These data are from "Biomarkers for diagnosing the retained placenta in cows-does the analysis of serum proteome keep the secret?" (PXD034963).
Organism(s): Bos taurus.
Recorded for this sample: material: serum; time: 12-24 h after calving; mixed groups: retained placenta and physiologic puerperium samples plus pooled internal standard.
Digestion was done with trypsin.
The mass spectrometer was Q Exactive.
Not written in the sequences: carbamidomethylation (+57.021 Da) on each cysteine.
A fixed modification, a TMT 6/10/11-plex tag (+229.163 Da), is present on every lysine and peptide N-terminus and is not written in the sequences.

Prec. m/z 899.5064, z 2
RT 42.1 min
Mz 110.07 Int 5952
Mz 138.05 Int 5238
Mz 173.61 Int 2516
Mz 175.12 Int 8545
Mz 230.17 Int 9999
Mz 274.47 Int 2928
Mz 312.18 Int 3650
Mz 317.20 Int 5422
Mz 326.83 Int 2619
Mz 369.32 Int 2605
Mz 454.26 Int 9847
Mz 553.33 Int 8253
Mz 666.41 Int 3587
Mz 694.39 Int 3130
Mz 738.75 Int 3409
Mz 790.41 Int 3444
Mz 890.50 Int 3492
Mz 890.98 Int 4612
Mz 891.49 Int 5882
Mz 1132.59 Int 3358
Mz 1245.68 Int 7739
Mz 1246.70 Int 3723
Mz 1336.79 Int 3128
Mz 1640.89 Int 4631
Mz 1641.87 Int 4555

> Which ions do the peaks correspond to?
imm H (110.07) | y1 (175.12) | tag ion (230.17) | y2 (312.18) | b1 (317.20) | b2 (454.26) | b3 (553.33) | b4 (666.41) | b10²⁺ (694.39) | y6 (790.41) | precursor-H2O²⁺ (890.50) | precursor-NH3²⁺ (890.98) | precursor-NH3²⁺ M+1 (891.49) | y9 (1132.59) | y10 (1245.68)

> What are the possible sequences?
SHVLQLTNHQVHR
P(correct): 99%

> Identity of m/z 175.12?
You are looking at y1 at m/z 175.12, which corresponds to the last residue (R), charge 1+.

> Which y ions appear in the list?
y1, y2, y6, y9 and y10.

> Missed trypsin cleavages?
No, none.

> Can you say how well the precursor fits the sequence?
The expected m/z is 899.5053, making the error +1.2 ppm.